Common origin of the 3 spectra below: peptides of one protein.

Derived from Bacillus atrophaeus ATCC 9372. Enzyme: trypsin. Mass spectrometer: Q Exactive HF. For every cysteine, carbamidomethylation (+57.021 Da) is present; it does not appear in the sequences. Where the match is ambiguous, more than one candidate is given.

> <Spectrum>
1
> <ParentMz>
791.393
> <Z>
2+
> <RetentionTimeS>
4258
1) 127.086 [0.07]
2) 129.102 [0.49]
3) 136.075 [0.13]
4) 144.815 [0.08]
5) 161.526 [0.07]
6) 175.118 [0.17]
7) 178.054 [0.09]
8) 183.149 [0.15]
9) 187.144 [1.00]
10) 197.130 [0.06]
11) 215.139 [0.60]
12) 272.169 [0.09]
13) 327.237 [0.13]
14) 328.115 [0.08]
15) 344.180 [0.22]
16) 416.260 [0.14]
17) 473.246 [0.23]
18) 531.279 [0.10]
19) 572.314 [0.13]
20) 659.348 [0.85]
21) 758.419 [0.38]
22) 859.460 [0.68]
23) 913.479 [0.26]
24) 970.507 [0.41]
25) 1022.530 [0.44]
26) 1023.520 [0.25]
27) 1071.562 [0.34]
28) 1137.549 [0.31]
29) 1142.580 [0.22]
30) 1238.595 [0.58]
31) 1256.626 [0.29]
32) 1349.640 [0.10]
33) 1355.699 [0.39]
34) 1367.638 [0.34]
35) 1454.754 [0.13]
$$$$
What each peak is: y1 +R (175.118), y2 +P (272.169), y4 +NS (473.246), y5 +V (572.314), y6 +S (659.348), y7 +V (758.419), y8 +T (859.460), y9 +Y (1022.530), y10 +D (1137.549), y11 +T (1238.595), y12 +E (1367.638), b2 +TL (215.139), b3 +E (344.180), y12-H2O (1349.640), b2-H2O (197.130), a2 (187.144), immonium Y (136.075)
Leading candidate: TLETDYTVSVNSPR (confident, 99%)
Probable second peptide in the scan: KVVNATGPWVDQLR, 2+, precursor 791.94. Ions: b3 (327.237), y3 (416.260), y8 (970.507), y9 (1071.562), y11 (1256.626), y12 (1355.699)

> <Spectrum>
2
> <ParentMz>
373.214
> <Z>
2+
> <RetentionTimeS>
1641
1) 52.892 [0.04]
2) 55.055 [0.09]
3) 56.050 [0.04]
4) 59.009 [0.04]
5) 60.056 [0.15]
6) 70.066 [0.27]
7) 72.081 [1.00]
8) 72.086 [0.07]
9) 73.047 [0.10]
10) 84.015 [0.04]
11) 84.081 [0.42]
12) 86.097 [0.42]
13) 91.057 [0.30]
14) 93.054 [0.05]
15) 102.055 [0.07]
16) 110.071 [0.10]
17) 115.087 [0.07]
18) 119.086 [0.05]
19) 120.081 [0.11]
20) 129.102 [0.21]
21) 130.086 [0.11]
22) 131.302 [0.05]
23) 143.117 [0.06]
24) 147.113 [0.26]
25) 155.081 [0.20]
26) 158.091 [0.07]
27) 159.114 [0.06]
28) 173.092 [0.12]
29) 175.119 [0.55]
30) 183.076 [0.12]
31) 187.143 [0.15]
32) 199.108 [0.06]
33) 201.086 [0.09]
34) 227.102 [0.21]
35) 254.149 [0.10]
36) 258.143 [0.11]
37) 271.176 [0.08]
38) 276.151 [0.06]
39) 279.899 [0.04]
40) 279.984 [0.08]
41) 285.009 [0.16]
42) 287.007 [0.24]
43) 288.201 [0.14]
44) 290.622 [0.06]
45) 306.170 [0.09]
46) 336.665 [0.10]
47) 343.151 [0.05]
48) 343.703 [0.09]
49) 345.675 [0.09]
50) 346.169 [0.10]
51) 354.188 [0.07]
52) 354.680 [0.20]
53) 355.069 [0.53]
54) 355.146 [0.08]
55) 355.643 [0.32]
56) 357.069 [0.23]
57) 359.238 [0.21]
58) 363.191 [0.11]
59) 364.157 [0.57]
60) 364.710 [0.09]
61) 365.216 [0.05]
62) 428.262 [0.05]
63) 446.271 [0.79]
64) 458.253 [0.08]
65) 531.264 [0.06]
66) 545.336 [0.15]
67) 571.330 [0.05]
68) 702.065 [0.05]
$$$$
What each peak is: y1 +R (175.119), y2 +I (288.201), y3 +A (359.238), y4 +S (446.271), y5 +V (545.336), b2 +EA (201.086), y1-NH3 (158.091), y2-NH3 (271.176), y4-H2O (428.262), b2-H2O (183.076), a1 (102.055), a2 (173.092), int. AVS (258.143), immonium V (72.081), immonium L/I (86.097)
Leading candidate: EAVSAIR (confident, 99%)

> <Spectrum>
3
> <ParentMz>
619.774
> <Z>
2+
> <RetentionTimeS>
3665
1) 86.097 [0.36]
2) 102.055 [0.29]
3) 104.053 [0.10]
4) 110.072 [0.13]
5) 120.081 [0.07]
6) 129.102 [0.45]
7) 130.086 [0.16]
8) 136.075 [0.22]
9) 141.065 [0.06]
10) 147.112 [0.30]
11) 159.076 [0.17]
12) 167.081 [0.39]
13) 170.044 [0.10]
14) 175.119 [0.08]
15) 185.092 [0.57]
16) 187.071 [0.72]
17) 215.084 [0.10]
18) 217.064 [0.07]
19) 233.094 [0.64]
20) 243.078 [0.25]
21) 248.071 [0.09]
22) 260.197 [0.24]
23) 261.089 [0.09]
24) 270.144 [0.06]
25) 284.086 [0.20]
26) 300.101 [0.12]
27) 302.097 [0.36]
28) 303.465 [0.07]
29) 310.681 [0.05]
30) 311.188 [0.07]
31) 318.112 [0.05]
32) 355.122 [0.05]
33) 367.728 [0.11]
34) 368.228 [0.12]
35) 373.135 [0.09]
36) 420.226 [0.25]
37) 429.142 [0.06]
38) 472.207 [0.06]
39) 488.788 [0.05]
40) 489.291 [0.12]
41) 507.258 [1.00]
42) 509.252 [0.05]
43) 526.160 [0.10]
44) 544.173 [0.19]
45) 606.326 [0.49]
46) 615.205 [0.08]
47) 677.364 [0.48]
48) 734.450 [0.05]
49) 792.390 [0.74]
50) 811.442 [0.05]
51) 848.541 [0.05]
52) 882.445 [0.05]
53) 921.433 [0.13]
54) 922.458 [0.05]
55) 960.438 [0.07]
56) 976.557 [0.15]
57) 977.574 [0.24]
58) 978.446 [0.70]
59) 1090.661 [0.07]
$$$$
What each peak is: y1 +K (147.112), y2 +L (260.197), y3 +C (420.226), y4 +S (507.258), y5 +V (606.326), y6 +A (677.364), y7 +D (792.390), y8 +E (921.433), y9 +G (978.446), b2 +EM (261.089), b3 +G (318.112), y1-H2O (129.102), y1-NH3 (130.086), y9-H2O (960.438), b2-H2O (243.078), b3-H2O (300.101), b4-H2O (429.142), b5-H2O (544.173), b6-H2O (615.205), a1 (102.055), a2 (233.094), int. GE-CO (159.076), int. GE (187.071), int. SC (248.071), int. GED-H2O (284.086), int. GED (302.097), int. GEDA (373.135), immonium L/I (86.097), immonium M (104.053)
Leading candidate: EMGEDAVSCLK (confident, 99%)

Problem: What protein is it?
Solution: Dipeptide epimerase (BATR1942_04175, A0ABN3Z702).

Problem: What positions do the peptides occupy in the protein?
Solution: TLETDYTVSVNSPR (129-142), EMGEDAVSCLK (143-153), EAVSAIR (200-206).

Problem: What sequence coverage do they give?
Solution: 9% of the sequence (32 out of 366 residues).